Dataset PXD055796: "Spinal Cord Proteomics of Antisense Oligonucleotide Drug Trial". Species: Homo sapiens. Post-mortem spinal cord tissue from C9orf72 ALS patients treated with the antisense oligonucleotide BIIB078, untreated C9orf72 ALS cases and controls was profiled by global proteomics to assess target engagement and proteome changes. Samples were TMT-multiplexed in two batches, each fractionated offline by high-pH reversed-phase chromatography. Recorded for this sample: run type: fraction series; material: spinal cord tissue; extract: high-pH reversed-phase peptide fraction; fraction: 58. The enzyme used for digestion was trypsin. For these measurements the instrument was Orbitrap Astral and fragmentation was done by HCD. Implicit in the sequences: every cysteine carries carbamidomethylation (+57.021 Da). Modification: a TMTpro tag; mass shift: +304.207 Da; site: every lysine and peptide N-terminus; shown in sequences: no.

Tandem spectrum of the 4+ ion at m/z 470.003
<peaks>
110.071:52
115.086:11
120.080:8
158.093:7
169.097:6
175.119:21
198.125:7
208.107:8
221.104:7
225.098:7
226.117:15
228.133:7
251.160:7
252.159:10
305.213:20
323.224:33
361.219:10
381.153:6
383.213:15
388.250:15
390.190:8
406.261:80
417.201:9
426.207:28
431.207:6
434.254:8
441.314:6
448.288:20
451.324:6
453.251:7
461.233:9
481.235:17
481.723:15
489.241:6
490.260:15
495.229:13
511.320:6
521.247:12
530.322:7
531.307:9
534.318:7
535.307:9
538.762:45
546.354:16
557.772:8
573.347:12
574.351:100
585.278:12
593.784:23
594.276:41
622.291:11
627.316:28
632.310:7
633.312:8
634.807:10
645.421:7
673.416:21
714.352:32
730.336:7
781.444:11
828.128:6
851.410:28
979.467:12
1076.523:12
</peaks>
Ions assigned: y1 175.119, y3 361.219, y4 490.260, y5 627.316, y6 714.352, y7 851.410, y7^2+ 426.207, y8 979.467, y9 1076.523, y9^2+ 538.762, b1 406.261, b3 574.351, b4 673.416, y1-17 158.093, y7-18^2+ 417.201, y8-18^2+ 481.235, y8-17^2+ 481.723, y10-18^2+ 593.784, y10-17^2+ 594.276, a3 546.354, a4 645.421, int PA 169.097, int QP-28 198.125, int HS 225.098, int QP 226.117, int VQ 228.133, Imm-H 110.071, whole tag 305.213
Putative peptide: TPAVQPQHSHESVR - 99%
Mods: only the fixed ones
Chemical formula: C74[13C]7H130N24[15N]2O25
Calculated mass: 1875.9876 Da
Matched intensity: 66%
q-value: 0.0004
From protein: Protein FAM131B (FAM131B, Q86XD5)
Position in protein: 94-107
Protein's organism: Homo sapiens
Measured neutral mass: 1875.983 Da